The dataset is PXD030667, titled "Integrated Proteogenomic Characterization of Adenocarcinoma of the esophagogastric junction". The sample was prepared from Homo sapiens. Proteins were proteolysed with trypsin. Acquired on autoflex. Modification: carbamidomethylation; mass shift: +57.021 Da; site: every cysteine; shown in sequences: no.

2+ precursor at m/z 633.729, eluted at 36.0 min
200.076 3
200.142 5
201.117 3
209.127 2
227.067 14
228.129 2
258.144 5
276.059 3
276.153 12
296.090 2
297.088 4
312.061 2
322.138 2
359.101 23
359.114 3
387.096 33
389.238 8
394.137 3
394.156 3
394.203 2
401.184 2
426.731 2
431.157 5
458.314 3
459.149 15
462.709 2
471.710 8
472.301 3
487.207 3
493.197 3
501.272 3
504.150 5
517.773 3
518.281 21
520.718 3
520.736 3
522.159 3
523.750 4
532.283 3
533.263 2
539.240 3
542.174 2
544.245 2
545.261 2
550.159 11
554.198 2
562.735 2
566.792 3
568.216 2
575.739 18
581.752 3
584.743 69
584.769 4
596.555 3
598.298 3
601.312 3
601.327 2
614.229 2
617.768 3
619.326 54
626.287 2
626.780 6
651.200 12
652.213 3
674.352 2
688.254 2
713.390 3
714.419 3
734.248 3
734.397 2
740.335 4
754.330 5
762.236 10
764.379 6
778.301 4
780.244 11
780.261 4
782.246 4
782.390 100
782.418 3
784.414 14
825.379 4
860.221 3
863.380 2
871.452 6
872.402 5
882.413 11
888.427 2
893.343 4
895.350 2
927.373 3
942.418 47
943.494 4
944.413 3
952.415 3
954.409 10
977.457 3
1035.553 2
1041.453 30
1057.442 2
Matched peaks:
* 276.153 = y2+
* 389.238 = y3+
* 518.281 = y4+
* 619.326 = y5+
* 782.390 = y6+
* 942.418 = y7+
* 471.710 = y7++
* 1057.442 = y8+
* 258.144 = y2-H2O+
* 601.312 = y5-H2O+
* 764.379 = y6-H2O+
* 462.709 = y7-H2O++
* 520.718 = y8-NH3++
* 227.067 = b2-H3PO4+
* 387.096 = b3-H3PO4+
* 550.159 = b4-H3PO4+
* 651.200 = b5-H3PO4+
* 780.244 = b6-H3PO4+
* 860.221 = b6-H2O+
* 584.743 = precursor-H3PO4++
* 394.156 = internal YTE
Proposed sequence: (+42.01)-S(+79.97)DCYTELEK [confident, 99%]
Elemental formula: C49H76N11O24PS
Share of listed intensity explained: 55%
Cleavages seen: 7 of 8
Protein: Protein S100-A16 (S100A16, Q96FQ6)
Residues: 2-10
Taxon: Homo sapiens
Measured neutral mass: 1265.443 Da